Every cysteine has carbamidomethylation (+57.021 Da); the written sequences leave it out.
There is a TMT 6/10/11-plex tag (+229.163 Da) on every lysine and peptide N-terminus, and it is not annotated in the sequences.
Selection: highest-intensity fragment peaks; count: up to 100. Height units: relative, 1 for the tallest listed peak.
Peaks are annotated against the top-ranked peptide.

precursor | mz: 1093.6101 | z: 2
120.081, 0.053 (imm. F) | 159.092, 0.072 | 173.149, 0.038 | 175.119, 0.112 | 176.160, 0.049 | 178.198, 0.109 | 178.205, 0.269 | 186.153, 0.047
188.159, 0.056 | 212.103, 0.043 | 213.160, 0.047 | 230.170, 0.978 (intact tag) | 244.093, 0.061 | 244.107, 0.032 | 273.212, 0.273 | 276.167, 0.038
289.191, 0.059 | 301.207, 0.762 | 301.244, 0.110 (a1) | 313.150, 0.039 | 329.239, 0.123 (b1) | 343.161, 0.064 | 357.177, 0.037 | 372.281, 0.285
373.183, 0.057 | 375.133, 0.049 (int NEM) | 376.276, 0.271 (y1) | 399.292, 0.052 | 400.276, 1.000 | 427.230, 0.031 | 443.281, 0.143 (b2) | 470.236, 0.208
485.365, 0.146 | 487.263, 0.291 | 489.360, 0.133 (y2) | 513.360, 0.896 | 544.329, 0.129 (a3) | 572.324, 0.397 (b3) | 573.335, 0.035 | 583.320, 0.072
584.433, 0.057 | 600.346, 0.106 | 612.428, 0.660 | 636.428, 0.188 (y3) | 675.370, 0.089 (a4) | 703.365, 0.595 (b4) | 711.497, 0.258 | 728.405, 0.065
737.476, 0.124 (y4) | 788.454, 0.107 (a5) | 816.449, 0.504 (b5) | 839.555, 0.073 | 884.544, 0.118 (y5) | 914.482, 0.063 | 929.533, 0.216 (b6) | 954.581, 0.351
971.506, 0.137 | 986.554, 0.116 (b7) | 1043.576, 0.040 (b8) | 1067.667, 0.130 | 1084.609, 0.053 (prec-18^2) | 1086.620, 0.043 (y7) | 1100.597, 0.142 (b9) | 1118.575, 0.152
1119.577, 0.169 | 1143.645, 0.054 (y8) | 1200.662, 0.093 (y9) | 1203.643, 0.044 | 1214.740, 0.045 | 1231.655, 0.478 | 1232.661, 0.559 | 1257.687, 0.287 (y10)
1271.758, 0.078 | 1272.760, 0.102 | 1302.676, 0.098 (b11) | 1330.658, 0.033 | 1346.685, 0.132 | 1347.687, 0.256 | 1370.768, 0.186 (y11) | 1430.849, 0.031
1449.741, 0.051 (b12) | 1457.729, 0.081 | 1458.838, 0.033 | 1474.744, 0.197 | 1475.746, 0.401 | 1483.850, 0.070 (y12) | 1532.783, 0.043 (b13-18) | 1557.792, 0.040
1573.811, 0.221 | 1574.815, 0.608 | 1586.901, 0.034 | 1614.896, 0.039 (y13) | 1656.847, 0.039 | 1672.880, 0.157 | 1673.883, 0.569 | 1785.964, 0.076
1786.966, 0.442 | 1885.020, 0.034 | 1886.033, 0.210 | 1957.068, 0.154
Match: VNEMIIGGGMAFTFLK - confident, 99%
Molecular formula: C95[13C]8H166N20[15N]2O25S2
Share of listed intensity explained: 31%
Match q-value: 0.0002
Protein: Phosphoglycerate kinase 1 (Pgk1, P09411)
Position in protein: 231-246
Taxon: Mus musculus
Residues the ladder does not order: M10-A11
Probable co-eluting peptide: AVIVVQDIFGWQLPNTR, 2+, precursor 1093.12. Ions: 175.119 is y1, 276.167 is y2, 400.276 is b2, 487.263 is y4, 513.360 is b3, 600.346 is y5, 612.428 is b4, 711.497 is b5, 728.405 is y6, 839.555 is b6, 914.482 is y7, 954.581 is b7, 971.506 is y8, 1067.667 is b8, 1118.575 is y9, 1214.740 is b9, 1231.655 is y10, 1271.758 is b10, 1346.685 is y11, 1474.744 is y12, 1573.811 is y13, 1672.880 is y14, 1785.964 is y15

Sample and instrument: Species of origin: Mus musculus. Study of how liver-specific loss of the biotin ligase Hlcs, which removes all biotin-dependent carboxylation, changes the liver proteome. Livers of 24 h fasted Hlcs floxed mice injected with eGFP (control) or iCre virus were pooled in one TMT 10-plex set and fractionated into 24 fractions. Recorded for this sample: run type: fraction series; material: liver; genotype: Hlcs floxed; time: 24 h fasted; tmt mix: eGFP-injected control and iCre-injected Hlcs liver knockout; fraction: 24. Proteins were proteolysed with trypsin. The fragmentation method was HCD, and the measurements were made on Orbitrap Fusion Lumos.